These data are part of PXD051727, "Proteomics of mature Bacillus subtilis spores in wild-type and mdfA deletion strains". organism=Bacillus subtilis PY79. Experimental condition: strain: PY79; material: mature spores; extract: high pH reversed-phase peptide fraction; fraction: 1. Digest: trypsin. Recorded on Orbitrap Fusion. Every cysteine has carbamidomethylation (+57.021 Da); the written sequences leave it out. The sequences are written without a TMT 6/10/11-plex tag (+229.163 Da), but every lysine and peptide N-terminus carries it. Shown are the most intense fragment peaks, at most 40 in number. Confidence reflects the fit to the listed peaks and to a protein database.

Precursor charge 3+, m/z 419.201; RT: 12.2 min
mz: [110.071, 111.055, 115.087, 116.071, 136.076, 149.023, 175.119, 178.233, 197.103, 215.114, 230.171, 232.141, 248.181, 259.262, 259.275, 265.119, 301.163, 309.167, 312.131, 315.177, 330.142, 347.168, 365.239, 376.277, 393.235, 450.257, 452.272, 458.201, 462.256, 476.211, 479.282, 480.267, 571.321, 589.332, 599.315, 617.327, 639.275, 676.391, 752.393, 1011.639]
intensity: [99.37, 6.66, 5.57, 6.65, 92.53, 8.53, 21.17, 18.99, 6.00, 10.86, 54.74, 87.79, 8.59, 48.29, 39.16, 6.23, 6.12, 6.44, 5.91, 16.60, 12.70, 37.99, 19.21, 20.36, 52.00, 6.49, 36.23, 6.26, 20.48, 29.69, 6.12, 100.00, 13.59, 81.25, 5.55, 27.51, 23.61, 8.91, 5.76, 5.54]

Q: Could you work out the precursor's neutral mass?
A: 1254.581 Da, found by subtracting 1.00728 from the m/z and multiplying the difference by 3.

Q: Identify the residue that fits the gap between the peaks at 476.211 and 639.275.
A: A gap of 163.064 fits tyrosine (Y), residue mass 163.063.

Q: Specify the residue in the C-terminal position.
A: R, that is, arginine.

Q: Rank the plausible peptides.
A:
1. YSHYEN[Deamidated]GR (99%)

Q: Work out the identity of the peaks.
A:
ion	m/z
imm(H)	110.071
imm(Y)	136.076
y1	175.119
y2-NH3	215.114
tag ion	230.171
y2	232.141
b3++	309.167
y3-NH3	330.142
y3	347.168
a1	365.239
b1	393.235
a2	452.272
y4-H2O	458.201
b2-H2O	462.256
y4	476.211
b2	480.267
a3	589.332
b3-H2O	599.315
b3	617.327
y5	639.275

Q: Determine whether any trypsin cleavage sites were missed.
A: Missed cleavages: none.

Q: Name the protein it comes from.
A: HTH-type transcriptional regulator Xre (xre, P23789), residues 29 to 36.